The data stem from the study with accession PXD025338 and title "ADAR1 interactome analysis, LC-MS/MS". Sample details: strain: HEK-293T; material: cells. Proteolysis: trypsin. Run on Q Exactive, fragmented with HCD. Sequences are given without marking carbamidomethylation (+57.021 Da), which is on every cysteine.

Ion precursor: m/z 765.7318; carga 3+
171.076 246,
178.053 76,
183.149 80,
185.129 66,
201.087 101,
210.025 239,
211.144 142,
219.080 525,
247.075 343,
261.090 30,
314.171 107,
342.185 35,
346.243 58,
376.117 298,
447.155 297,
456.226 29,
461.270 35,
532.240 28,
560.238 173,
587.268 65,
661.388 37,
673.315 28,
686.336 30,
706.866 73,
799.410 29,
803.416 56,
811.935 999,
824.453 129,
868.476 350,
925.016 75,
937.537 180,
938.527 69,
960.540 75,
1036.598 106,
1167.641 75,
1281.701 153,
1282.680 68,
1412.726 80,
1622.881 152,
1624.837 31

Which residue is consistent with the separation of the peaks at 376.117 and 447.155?
A residue mass of 71.037, that of alanine (A), matches the observed gap of 71.038.

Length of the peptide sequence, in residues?
Peptide length = 20 residues.

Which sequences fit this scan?
#1 DMEALLPLMNMVIYSIDKAK [confident, 99%]

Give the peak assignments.
183.15 -> int LP-CO | 185.13 -> int AL | 201.09 -> int EA | 211.14 -> int LP | 219.08 -> a(2) | 247.08 -> b(2) | 261.09 -> int ME | 314.17 -> int EAL | 342.19 -> int PLM | 346.24 -> y(3) | 376.12 -> b(3) | 447.16 -> b(4) | 456.23 -> int PLMN | 461.27 -> y(4) | 532.24 -> a(5) | 560.24 -> b(5) | 587.27 -> int PLMNM | 661.39 -> y(6) | 673.32 -> b(6) | 686.34 -> int PLMNMV | 706.87 -> y(12)++ | 803.42 -> y(14)-NH3++ | 811.94 -> y(14)++ | 824.45 -> y(7) | 868.48 -> y(15)++ | 925.02 -> y(16)++ | 937.54 -> y(8) | 960.54 -> y(17)++ | 1036.60 -> y(9) | 1167.64 -> y(10) | 1281.70 -> y(11) | 1412.73 -> y(12) | 1622.88 -> y(14)

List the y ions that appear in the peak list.
y3, y4, y6, y7, y8, y9, y10, y11, y12, y14, y15, y16 and y17.